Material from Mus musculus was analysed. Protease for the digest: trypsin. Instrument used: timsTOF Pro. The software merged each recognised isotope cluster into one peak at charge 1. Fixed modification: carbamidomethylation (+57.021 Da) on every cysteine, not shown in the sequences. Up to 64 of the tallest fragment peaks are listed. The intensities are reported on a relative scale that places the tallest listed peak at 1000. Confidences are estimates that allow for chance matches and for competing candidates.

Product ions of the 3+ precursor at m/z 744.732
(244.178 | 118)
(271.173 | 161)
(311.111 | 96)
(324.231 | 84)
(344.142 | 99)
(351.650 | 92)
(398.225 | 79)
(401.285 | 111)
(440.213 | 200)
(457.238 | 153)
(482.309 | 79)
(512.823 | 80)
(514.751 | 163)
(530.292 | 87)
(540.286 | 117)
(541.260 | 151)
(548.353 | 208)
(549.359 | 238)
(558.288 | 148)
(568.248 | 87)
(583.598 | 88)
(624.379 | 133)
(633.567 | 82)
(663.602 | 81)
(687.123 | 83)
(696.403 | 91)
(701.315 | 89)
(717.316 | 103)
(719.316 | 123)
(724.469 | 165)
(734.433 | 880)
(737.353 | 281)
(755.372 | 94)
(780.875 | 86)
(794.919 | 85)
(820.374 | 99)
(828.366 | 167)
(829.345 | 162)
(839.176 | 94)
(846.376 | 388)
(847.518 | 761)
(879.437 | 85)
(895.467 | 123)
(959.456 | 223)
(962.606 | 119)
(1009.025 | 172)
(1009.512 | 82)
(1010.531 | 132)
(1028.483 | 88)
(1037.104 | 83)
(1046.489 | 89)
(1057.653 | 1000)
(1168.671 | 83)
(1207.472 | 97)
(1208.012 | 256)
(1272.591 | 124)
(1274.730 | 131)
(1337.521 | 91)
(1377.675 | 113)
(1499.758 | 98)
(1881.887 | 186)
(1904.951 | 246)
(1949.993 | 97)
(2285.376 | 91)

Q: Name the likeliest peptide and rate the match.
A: QGSLATCQLSEPLLWFILR
Match probability: 99%
Other candidates: none

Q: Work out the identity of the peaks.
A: 1057.653 = y8; 734.433 = y5; 847.518 = y6; 846.376 = b8; 959.456 = b9; 548.353 = y4; 440.213 = b5-NH3; 828.366 = b8-H2O; 829.345 = b8-NH3; 271.173 = y2-NH3; 457.238 = b5; 541.260 = b6-NH3; 558.288 = b6; 1272.591 = b12; 401.285 = y3; 1046.489 = b10; 1028.483 = b10-H2O; 530.292 = a6; 1168.671 = y9-H2O

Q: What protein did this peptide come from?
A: Dual E2 ubiquitin-conjugating enzyme/E3 ubiquitin-protein ligase BIRC6 (Birc6, O88738), residues 3092 to 3110.

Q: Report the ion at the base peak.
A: m/z 1057.653 is identified as y8, representing the last 8 residues (PLLWFILR), charge 1+.

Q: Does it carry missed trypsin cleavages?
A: Count: 0.

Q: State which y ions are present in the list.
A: y3, y4, y5, y6 and y8.